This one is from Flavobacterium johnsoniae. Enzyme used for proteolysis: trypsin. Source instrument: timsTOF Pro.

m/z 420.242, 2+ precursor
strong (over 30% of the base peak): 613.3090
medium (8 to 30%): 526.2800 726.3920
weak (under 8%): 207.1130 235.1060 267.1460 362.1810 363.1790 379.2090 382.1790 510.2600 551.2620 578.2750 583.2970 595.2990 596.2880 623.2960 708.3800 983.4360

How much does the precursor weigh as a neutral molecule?
By the relation M = (m/z − 1.00728) × 2, M is 838.469 Da.

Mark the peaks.
207.1130 → internal SF-CO
235.1060 → internal SF
362.1810 → y3-NH3
379.2090 → y3
382.1790 → internal SFF
526.2800 → y4
595.2990 → y5-H2O
596.2880 → y5-NH3
613.3090 → y5
708.3800 → y6-H2O
726.3920 → y6

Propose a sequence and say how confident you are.
LLSFFGR [0.99]